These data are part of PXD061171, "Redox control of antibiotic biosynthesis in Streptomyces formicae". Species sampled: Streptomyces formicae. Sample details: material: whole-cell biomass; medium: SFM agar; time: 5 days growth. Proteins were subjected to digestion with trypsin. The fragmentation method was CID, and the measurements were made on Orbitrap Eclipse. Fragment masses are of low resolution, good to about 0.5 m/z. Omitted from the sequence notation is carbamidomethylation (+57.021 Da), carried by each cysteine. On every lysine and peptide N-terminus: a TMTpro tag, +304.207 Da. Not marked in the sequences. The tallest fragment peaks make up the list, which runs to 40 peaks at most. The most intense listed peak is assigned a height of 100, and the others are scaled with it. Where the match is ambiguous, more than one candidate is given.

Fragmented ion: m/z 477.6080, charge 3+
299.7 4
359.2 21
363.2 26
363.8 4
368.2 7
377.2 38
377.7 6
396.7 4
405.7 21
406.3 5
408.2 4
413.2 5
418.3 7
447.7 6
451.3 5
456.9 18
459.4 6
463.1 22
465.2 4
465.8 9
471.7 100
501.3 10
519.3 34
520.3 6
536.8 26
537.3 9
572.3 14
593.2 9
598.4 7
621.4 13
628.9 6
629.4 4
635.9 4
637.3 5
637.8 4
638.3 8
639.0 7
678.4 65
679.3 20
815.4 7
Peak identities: 359.2 -> y3; 377.2 -> b4 2+; 405.7 -> b5 2+; 408.2 -> y7 2+; 418.3 -> b1; 456.9 -> y8 2+; 471.7 -> prec-H2O 3+; 501.3 -> b2-H2O; 519.3 -> b2; 520.3 -> b2 isotope; 536.8 -> b7 2+; 572.3 -> b8 2+; 598.4 -> b3-H2O; 621.4 -> y5; 628.9 -> b9 2+; 678.4 -> y6; 679.3 -> y6 isotope; 815.4 -> y7
Rank 1: LTPHGFDALR
Match confidence: 99%
Modified residues: only the fixed ones
Chemical formula: C59[13C]7H104N16[15N]2O17
Explained intensity: 72%
Backbone bonds with an ion: 8 of 9
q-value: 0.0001
Source protein: Transcriptional regulator, MarR family (KY5_3610, A0A291QAQ1)
Location: 120-129
Taxon: Streptomyces formicae